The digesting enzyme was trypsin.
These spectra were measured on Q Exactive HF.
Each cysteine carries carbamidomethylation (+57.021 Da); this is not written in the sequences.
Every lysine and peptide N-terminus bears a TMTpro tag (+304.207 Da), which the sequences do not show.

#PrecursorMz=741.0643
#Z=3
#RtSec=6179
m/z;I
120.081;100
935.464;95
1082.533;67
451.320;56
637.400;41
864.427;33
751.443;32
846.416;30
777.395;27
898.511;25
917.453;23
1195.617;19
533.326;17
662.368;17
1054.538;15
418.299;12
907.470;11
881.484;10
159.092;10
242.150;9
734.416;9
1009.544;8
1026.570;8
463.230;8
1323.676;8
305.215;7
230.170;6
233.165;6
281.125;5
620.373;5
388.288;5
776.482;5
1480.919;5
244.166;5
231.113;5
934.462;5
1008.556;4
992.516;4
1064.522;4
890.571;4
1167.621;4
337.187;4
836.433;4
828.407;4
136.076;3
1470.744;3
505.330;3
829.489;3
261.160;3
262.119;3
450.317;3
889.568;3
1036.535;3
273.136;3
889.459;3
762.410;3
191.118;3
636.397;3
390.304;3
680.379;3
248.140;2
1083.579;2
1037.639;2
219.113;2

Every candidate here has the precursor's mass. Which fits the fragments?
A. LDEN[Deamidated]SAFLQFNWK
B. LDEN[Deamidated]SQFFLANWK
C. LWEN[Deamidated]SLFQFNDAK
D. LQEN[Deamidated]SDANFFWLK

Selected: A, LDEN[Deamidated]SAFLQFNWK.

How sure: 99%
Ion assignments:
imm. F 120.081
imm. W 159.092
AF-CO internal 191.118
AF internal 219.113
FL-CO internal 233.165
LQ internal 242.150
FL internal 261.160
FN internal 262.119
cleaved tag 305.215
a1 390.304
b1 418.299
y1 451.320
a2 505.330
b2 533.326
y2-NH3 620.373
y2 637.400
b3 662.368
y3-NH3 734.416
y3 751.443
b4 777.395
a5 836.433
b5-H2O 846.416
b5 864.427
y4-NH3 881.484
y4 898.511
a6 907.470
b6-H2O 917.453
b6 935.464
y5-NH3 1009.544
y5 1026.570
a7 1054.538
b7-H2O 1064.522
b7 1082.533
a8 1167.621
b8 1195.617
b9 1323.676
b10 1470.744